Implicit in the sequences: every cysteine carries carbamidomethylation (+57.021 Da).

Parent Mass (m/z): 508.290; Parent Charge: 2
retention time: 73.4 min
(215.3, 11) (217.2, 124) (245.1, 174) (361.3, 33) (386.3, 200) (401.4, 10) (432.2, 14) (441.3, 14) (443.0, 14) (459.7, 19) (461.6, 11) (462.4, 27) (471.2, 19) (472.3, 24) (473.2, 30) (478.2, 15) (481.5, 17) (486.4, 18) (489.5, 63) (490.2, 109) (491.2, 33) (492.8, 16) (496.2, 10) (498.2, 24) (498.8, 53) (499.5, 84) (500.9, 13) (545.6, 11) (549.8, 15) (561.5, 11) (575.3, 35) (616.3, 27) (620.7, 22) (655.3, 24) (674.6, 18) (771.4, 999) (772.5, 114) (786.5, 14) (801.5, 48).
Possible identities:
- PFPVITWR 0.99
Modified residues: none
Chemical formula: C51H74N12O10
Monoisotopic mass: 1014.5651 Da
Backbone bonds with an ion: 4 of 7
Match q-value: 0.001
Cleavage: one end was not made by the enzyme
Residues the ladder does not order: P1-F2, P3-V4, W7-R8
Assignments:
* 217.2 = a2
* 245.1 = b2
* 361.3 = y2
* 386.3 = y6²⁺
* 462.4 = y3
* 499.5 = prec-H2O²⁺
* 575.3 = y4
* 655.3 = b6
* 771.4 = y6
* 772.5 = y6 M+1

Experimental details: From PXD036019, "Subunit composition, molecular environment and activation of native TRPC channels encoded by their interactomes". Species listed for the study: Mus musculus and Rattus norvegicus. Sample details: material: brain plasma membrane-enriched fraction; genotype: TRPC6 knockout; extract: solubilised in ComplexioLyte CL-91. The proteins had been digested by trypsin. Low-resolution MS/MS; allow 0.5 m/z on fragment masses.